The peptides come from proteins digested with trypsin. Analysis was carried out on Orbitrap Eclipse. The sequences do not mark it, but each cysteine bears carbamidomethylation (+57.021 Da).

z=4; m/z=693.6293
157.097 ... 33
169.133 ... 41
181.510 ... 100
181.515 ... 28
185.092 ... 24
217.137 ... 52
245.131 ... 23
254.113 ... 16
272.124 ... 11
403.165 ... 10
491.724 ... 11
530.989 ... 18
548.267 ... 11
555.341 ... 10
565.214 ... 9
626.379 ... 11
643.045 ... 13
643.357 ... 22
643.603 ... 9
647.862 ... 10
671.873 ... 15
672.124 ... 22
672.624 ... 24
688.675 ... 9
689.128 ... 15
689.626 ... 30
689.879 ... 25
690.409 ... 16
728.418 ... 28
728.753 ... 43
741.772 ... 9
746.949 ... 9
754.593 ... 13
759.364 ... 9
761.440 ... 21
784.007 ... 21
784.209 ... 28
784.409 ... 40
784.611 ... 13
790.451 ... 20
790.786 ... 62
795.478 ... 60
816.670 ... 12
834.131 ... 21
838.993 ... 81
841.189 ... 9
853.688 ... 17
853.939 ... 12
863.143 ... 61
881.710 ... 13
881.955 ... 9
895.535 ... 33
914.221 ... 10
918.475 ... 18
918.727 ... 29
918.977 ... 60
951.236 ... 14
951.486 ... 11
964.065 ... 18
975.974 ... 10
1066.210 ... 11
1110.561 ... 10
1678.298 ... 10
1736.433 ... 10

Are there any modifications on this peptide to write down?
None.

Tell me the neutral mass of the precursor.
It is 2770.488 Da, since (m/z − 1.00728) × 4 gives that value.

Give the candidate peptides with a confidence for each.
* SPSMSVGAQHLSPLQAALLAPRPSISR (secure)

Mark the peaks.
a2 = 157.097 | b2 = 185.092 | b3-18 = 254.113 | b3 = 272.124 | b4 = 403.165 | b10^2+ = 491.724 | b11^2+ = 548.267 | y10^2+ = 555.341 | y12^2+ = 626.379 | y18^3+ = 643.045 | y26^4+ = 671.873 | y26^4+ isotope = 672.124 | precursor-18^4+ = 689.128 | y13^2+ = 690.409 | y21^3+ = 728.418 | y21^3+ isotope = 728.753 | y14^2+ = 746.949 | y22^3+ = 761.440 | y23^3+ = 790.451 | y15^2+ = 795.478 | y24^3+ = 834.131 | y16^2+ = 838.993 | y25^3+ = 863.143 | y17^2+ = 895.535 | y18^2+ = 964.065